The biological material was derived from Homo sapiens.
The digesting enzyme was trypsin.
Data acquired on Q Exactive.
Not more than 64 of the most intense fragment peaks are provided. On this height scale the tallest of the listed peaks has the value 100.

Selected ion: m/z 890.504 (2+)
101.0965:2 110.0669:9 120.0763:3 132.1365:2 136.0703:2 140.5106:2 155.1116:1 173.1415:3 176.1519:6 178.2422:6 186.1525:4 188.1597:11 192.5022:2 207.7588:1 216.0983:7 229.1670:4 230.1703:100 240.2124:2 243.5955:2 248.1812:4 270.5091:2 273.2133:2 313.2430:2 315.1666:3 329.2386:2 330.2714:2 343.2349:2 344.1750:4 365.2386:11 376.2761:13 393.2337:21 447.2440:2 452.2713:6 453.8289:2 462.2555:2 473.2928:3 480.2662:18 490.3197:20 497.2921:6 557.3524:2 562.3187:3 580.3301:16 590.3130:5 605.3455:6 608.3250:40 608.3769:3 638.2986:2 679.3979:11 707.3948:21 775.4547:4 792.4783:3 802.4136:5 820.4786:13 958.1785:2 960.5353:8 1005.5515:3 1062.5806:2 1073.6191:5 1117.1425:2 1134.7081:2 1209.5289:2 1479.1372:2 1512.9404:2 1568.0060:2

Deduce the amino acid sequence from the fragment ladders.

Since the precursor at m/z 890.504 has charge 2+, its neutral mass is 1778.993 Da.

Take water plus a proton (19.018) as the start and read the y series from the C-terminus:
y1 376.2761: +357.2583 = K(+229.16)
y2 490.3197: +114.0436 = N
y3 605.3455: +115.0258 = D
y5 775.4547: +170.1092 = possibly A + V, or G + L/I
y7 960.5353: +185.0806 = possibly A + N, or G + Q
y8 1073.6191: +113.0838 = L/I
The gap from the last y ion to the whole peptide (MH+) is 706.38, which corresponds to unidentified residues

b series, N-terminal residue first, counted from a proton (1.007):
b1 393.2337: +392.2264 = Y with the terminal +229.16
b2 480.2662: +87.0325 = S
b3 608.3250: +128.0588 = Q
b4 707.3948: +99.0698 = V
b5 820.4786: +113.0838 = L/I
b7 1005.5515: +185.0729 = possibly A + N, or G + Q
b8 1062.5806: +57.0291 = G

From b 1062.5806, y 605.3455 and the neutral mass: 113.08 = L/I

Result: [+229.1629]-YSQVL[185.0729]GLDNK[+229.1629], incomplete where a mass is shown. Leu and Ile weigh the same, so both are written L.

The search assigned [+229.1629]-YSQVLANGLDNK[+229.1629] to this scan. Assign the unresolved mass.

AN weighs 185.080, for the gap of 185.0729.
Peptide mass: 1778.993 Da (calculated).

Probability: 0.99
Ions assigned: internal-SQ 216.0983 | intact tag 230.1703 | internal-SQV 315.1666 | a1 365.2386 | y1 376.2761 | b1 393.2337 | a2 452.2713 | b2-18 462.2555 | y2-17 473.2928 | b2 480.2662 | y2 490.3197 | a3 580.3301 | b3-18 590.3130 | y3 605.3455 | b3 608.3250 | a4 679.3979 | b4 707.3948 | y5 775.4547 | a5 792.4783 | b5 820.4786 | y7 960.5353 | b7 1005.5515 | b8 1062.5806 | y8 1073.6191